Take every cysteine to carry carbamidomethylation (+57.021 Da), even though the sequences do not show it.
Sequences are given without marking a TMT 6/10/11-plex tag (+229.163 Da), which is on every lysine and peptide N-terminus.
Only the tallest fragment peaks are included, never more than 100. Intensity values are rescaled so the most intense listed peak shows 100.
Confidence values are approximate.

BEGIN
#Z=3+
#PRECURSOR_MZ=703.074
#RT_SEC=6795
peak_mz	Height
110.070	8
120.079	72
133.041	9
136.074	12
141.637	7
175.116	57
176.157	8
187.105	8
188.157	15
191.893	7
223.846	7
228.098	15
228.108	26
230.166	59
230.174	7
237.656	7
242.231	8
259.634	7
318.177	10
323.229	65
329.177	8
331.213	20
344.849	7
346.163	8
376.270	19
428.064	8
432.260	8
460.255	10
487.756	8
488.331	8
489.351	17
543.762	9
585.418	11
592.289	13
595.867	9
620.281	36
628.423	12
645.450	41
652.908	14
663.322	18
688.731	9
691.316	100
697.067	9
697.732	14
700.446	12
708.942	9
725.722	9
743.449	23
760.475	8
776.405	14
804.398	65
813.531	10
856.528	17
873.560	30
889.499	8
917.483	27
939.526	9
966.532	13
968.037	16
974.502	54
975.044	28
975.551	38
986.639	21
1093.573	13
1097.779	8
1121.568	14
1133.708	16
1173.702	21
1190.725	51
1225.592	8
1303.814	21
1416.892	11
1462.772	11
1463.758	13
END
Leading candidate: TECALLGFLLDLKR [99%]
Modified residues: only the fixed ones
Molecular formula: C90[13C]8H165N21[15N]2O25S
Monoisotopic mass: 2106.2277 Da
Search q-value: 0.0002
Protein: Plasma membrane calcium-transporting ATPase 1 (Atp2b1, G5E829)
Location: 545-558
Species: Mus musculus
Order taken from the database: L12-K13
Ions assigned: 691.316 b4, 120.079 imm. F, 323.229 y3^2, 804.398 b5, 230.166 tag ion, 175.116 y1, 974.502 b7, 1190.725 y8, 645.450 y3, 620.281 b3, 873.560 y5, 917.483 b6, 743.449 y4-17, 1303.814 y9, 986.639 y6, 1173.702 y8-17, 331.213 b1, 663.322 a4, 856.528 y5-17, 1133.708 y7, 776.405 a5, 1121.568 b8, 1093.573 a8, 592.289 a3, 628.423 y3-17, 1416.892 y10, 318.177 internal LGF, 460.255 b2, 595.867 y8^2, 697.067 p-18^3, 133.041 imm. C(cam), 432.260 a2, 760.475 y4

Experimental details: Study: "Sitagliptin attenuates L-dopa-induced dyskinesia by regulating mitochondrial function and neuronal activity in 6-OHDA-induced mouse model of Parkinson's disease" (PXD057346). Sample: Mus musculus. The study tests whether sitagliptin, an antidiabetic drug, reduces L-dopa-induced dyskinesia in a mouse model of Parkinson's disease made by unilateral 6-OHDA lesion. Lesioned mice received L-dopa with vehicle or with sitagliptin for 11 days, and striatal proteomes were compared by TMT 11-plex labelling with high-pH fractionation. The sample: run type: fraction series; material: striatum; mixed conditions: vehicle + L-dopa and sitagliptin + L-dopa; fraction: fraction 11. Enzyme: trypsin. How were the spectra acquired? On Orbitrap Exploris 240, using HCD.